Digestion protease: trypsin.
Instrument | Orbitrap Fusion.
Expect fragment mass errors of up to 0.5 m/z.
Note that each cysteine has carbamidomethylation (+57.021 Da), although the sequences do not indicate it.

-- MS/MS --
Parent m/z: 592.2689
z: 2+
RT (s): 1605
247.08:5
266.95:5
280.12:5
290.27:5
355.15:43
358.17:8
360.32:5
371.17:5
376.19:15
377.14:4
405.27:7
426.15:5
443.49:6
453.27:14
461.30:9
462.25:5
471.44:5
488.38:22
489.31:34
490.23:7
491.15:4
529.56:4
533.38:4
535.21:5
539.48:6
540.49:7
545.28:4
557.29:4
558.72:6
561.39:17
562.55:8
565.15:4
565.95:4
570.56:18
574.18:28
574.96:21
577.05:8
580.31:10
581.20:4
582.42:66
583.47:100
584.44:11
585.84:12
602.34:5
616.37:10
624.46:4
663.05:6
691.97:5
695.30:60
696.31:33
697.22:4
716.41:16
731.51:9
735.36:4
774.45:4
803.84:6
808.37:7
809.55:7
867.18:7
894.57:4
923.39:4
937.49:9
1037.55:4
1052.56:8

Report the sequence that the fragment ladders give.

The uncharged mass of the precursor at m/z 592.2689 (2+) is 1182.523 Da.

We read the y series from the C-terminus, starting from water plus a proton (19.018):
y2 290.27: +271.25 = possibly D + R
y3 453.27: +163.00 = Y
y4 582.42: +129.15 = E
y5 695.30: +112.88 = L/I
y7 937.49: +242.19 = possibly E + L/I, or K/Q + N
y8 1052.56: +115.07 = D
From the end of the y ladder to the whole peptide (MH+): 130.97 = M

b ladder, read from the N-terminal end, beginning with a proton (1.007):
b2 247.08: +246.07 = possibly D + M, or F + V, or M(+15.99) + V
b3 376.19: +129.11 = E
b4 489.31: +113.12 = L/I
b5 602.34: +113.03 = L/I
b6 731.51: +129.17 = E
b7 894.57: +163.06 = Y
From the last b ion to the whole peptide (MH+ - H2O): 270.95 = possibly D + R

These singly charged ions give only part of the sequence: MDELLEY[271.25]. Each L may be isoleucine.

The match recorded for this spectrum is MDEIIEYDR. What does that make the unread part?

271.25 = DR (calculated 271.128)
Peptide mass: 1182.523 Da (calculated).

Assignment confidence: confident, 99%
What each peak is: 290.27 [y2 +DR], 453.27 [y3 +Y], 582.42 [y4 +E], 695.30 [y5 +I], 937.49 [y7 +EI], 1052.56 [y8 +D], 247.08 [b2 +MD], 376.19 [b3 +E], 489.31 [b4 +I], 602.34 [b5 +I], 731.51 [b6 +E], 894.57 [b7 +Y], 358.17 [b3-H2O], 461.30 [a4], 583.47 [parent-H2O²⁺], 377.14 [b3 13C], 490.23 [b4 13C], 696.31 [y5 13C]